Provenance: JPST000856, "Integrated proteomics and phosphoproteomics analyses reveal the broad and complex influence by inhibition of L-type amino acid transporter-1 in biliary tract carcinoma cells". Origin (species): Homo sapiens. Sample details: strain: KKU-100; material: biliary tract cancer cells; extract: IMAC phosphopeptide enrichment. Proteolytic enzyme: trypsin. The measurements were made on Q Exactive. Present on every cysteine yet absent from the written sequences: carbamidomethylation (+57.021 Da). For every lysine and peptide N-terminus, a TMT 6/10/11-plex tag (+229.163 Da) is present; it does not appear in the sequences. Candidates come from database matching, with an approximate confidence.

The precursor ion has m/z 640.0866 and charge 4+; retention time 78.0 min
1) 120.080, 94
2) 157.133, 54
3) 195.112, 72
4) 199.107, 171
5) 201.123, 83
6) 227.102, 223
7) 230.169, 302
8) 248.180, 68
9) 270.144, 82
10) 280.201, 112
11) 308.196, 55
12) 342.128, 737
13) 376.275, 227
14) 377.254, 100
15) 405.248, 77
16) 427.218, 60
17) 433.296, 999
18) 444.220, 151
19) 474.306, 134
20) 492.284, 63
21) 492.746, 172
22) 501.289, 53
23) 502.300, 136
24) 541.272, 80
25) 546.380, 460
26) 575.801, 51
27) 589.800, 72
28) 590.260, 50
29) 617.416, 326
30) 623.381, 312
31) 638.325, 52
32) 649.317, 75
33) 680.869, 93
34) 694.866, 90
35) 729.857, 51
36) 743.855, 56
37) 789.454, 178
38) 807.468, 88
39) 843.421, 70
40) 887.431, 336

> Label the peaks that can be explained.
376.275	y(1) +K
433.296	y(2) +G
546.380	y(3) +L
617.416	y(4) +A
590.260	b(8)^2
743.855	b(11)^2 +PPI
623.381	b(4)-H3PO4
887.431	b(6)-H3PO4
444.220	b(6)-H3PO4^2
492.746	b(7)-H3PO4^2
541.272	b(8)-H3PO4^2
589.800	b(9)-H3PO4^2
638.325	b(10)-H3PO4^2
694.866	b(11)-H3PO4^2
195.112	int(PP)
199.107	int(PE-CO)
227.102	int(PE)
308.196	int(PPI)
342.128	int(PED)
405.248	int(PPPI)
502.300	int(PPPPI)
649.317	int(PPIPED)
230.169	tag ion

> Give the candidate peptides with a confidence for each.
#1 GPRT(+79.97)PS(+79.97)PPPPIPEDIALGK (secure, 99%)

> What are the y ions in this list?
y1, y2, y3 and y4.

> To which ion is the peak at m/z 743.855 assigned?
At m/z 743.855: b(11)^2, corresponding to the first 11 residues (GPRTPSPPPPI), charge 2+.

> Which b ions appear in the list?
b8 and b11.